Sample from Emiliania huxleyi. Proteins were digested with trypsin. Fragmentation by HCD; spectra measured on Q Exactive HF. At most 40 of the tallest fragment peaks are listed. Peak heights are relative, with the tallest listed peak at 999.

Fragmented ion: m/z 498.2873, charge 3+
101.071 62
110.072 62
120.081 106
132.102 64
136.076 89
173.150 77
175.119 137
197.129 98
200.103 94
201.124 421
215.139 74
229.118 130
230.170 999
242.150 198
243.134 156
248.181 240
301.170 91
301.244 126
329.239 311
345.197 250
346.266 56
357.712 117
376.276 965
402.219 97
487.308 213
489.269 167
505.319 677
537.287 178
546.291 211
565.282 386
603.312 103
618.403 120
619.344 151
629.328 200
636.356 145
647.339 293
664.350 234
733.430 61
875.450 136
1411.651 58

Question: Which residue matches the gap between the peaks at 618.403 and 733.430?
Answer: Gap of 115.027 observed, consistent with residue mass 115.027 for aspartate (D).

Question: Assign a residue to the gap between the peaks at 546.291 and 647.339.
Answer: Observed difference: 101.048. Matching residue: threonine (T). Residue mass: 101.048.

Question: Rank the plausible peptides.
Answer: (+229.16)-VC(+57.02)GTIDIEK(+229.16) [99%]

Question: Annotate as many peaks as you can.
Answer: 230.170 -> whole tag, 376.276 -> y1, 505.319 -> y2, 201.124 -> internal ID-CO, 329.239 -> b1, 647.339 -> b4, 487.308 -> y2-H2O, 546.291 -> b3, 629.328 -> b4-H2O, 489.269 -> b2, 243.134 -> internal IE, 619.344 -> a4, 875.450 -> b6, 229.118 -> internal ID, 301.244 -> a1, 618.403 -> y3, 197.129 -> internal TI-H2O, 215.139 -> internal TI, 733.430 -> y4

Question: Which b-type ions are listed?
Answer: b1, b2, b3, b4 and b6.

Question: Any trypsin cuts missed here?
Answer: It has none.